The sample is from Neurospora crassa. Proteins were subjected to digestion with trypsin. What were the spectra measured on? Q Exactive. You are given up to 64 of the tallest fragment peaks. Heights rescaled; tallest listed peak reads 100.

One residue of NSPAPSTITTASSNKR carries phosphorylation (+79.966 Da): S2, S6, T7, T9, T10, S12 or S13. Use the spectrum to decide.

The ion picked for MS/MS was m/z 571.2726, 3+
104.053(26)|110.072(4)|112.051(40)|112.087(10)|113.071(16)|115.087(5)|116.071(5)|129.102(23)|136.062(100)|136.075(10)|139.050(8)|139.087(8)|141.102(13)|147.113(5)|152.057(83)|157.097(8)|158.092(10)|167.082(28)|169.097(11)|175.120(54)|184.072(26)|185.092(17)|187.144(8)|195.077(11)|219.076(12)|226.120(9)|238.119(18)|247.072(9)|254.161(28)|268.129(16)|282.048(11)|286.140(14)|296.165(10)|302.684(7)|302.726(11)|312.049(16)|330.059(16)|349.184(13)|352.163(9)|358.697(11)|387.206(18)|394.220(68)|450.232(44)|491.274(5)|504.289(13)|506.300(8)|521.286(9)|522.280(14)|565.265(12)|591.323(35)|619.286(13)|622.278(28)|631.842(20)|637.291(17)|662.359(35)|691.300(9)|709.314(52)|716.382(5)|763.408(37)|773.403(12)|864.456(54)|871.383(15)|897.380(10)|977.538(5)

The modification is assigned to S2: NS(+79.97)PAPSTITTASSNKR. Take b2 at 282.048 and y12(2+) at 631.842: this evidence fits S2 and not S6. For b2 at 282.048 and y12(2+) at 631.842, S2 gives a match and placement on T7 gives none. S2 accounts for b2 at 282.048, y12(2+) at 631.842 and y8 at 864.456, which T9 cannot do.

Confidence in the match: very strong
Peak assignments: 112.087 (imm. R-17) | 158.092 (y1-17) | 175.120 (y1) | 184.072 (b2-98) | 268.129 (internal PST-18) | 282.048 (b2) | 286.140 (internal PST) | 296.165 (y5(2+)) | 352.163 (b4-98) | 504.289 (y4) | 565.265 (precursor-18(3+)) | 591.323 (y5) | 631.842 (y12(2+)) | 637.291 (b7-98) | 662.359 (y6) | 763.408 (y7) | 864.456 (y8) | 977.538 (y9)